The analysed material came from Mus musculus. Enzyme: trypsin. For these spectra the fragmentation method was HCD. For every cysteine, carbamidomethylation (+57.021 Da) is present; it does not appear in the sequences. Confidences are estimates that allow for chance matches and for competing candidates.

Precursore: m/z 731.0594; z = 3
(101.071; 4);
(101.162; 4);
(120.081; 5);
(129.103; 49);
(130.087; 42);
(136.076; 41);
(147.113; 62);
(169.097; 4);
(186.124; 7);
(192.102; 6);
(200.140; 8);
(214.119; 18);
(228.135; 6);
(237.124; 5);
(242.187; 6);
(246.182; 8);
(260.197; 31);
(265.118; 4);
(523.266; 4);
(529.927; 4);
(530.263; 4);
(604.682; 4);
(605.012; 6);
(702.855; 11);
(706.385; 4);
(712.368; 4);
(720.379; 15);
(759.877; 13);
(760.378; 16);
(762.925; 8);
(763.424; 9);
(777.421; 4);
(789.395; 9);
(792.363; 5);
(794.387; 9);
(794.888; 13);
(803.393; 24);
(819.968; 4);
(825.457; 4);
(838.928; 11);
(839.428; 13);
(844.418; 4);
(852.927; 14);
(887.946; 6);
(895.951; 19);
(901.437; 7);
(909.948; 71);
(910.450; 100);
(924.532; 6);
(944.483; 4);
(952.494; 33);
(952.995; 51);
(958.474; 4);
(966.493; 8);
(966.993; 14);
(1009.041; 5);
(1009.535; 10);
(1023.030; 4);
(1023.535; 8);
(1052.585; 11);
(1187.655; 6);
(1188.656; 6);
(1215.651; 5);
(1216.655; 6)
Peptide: YTDARGQPRYPVNSVNILK
Certainty: 99%
Share of listed intensity explained: 65%
Backbone bonds with an ion: 11 of 18
From protein: T-complex protein 1 subunit alpha (Tcp1, P11983)
Protein positions: 181-199
Observed mass: 2190.156 Da
Fragment assignments: [(101.07, "imm. Q"), (129.10, "y1-H2O"), (130.09, "y1-NH3"), (136.08, "imm. Y"), (147.11, "y1"), (200.14, "NI-CO internal"), (228.14, "NI internal"), (237.12, "a2"), (242.19, "y2-H2O"), (260.20, "y2"), (265.12, "b2"), (523.27, "b9²⁺"), (604.68, "y16³⁺"), (605.01, "y16³⁺ isotope"), (702.86, "b12²⁺"), (759.88, "b13²⁺"), (760.38, "b13²⁺ isotope"), (792.36, "b7"), (794.39, "b14-H2O²⁺"), (794.89, "b14-H2O²⁺ isotope"), (803.39, "b14²⁺"), (844.42, "b15-NH3²⁺"), (852.93, "b15²⁺"), (901.44, "b16-NH3²⁺"), (909.95, "b16²⁺"), (910.45, "b16²⁺ isotope"), (966.49, "b17²⁺"), (966.99, "b17²⁺ isotope"), (1023.03, "b18²⁺"), (1023.54, "b18²⁺ isotope")]
Another precursor seems to contribute: VNVNERLVQYVK, 2+, precursor 730.92. Ions: b2 214.12, y2 246.18, b7 825.46, b8 924.53, b9 1052.59, b10 1215.65